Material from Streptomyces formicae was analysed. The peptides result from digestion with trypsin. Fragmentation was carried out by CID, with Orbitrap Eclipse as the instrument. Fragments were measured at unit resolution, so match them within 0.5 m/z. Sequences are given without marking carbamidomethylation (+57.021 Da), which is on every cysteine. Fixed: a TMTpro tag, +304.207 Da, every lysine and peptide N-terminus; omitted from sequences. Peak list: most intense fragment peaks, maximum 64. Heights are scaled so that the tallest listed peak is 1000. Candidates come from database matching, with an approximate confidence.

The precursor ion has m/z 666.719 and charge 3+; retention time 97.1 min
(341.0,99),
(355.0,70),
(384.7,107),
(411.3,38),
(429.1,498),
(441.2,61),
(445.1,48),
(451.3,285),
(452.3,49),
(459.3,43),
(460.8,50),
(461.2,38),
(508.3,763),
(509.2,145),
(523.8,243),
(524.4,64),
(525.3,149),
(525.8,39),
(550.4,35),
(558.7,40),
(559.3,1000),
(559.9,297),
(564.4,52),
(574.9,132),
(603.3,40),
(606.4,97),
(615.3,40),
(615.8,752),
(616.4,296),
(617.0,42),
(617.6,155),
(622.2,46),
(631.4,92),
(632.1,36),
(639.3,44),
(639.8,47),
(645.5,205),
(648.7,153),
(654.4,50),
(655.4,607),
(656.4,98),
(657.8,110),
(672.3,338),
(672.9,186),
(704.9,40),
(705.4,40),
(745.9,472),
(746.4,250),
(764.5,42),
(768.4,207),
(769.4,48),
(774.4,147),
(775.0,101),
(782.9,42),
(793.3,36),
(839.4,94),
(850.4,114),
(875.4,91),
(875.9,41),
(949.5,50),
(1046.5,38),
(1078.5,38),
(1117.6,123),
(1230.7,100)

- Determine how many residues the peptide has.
  13 residues long.

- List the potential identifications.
  ALEIDAEALLM[+15.9949]GK
Confidence: 99%

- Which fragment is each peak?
  451.3 -> y1, 508.3 -> y2, 655.4 -> y3, 768.4 -> y4, 384.7 -> y4^2, 441.2 -> y5^2, 459.3 -> b6^2, 1046.5 -> b7, 523.8 -> b7^2, 1117.6 -> b8, 559.3 -> b8^2, 1230.7 -> b9, 615.8 -> b9^2, 672.3 -> b10^2, 745.9 -> b11^2, 774.4 -> b12^2, 550.4 -> b8-H2O^2, 461.2 -> a2, 452.3 -> y1 isotope, 509.2 -> y2 isotope, 656.4 -> y3 isotope, 769.4 -> y4 isotope